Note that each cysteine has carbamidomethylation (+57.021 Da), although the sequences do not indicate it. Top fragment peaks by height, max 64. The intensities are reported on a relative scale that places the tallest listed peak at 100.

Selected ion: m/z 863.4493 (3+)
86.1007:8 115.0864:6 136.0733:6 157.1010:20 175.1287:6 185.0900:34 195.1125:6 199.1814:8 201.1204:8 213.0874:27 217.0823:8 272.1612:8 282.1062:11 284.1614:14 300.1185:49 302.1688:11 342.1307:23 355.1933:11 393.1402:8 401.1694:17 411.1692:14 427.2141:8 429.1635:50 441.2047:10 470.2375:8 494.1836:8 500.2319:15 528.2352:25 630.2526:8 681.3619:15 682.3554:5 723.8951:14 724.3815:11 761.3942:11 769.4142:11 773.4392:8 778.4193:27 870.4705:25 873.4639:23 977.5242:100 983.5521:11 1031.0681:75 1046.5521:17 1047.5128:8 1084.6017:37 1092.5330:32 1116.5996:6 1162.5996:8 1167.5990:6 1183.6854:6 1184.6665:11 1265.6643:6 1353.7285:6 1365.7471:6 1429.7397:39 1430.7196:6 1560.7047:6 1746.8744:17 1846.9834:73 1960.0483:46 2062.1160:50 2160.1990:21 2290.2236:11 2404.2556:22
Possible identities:
- SPDEVTLTSIVPTRDGAAPPPQSPR: probable, 90%
Modified residues: none; Elemental formula: C111H182N32O39; Monoisotopic mass: 2587.3242 Da; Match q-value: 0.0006; Protein: Protein kinase C and casein kinase substrate in neurons 3 (PACSIN3, A0AAA9TSI6); Location: 396-420; Species: Bos taurus; Precursor neutral mass: 2587.326 Da; Order not shown by the fragments: S1-P2, S9-R14, G16-A18, P20-R25
Peak identities:
977.5242	y10
1031.0681	y20^2+
1846.9834	y18
429.1635	b4
300.1185	b3
1960.0483	y19
1429.7397	y14-NH3
185.0900	b2
1092.5330	y11
213.0874	internal-PD
778.4193	y7
528.2352	b5
873.4639	y17^2+
342.1307	internal-PDE
2404.2556	y23
2160.1990	y21
401.1694	a4
681.3619	y6
500.2319	a5
284.1614	internal-LTS-H2O
282.1062	b3-H2O
302.1688	internal-LTS
761.3942	y7-NH3
470.2375	y4-NH3
195.1125	internal-PP

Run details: The sample analysed here came from Bos taurus. The digesting enzyme was trypsin. The mass spectrometer used for acquisition was TripleTOF 5600.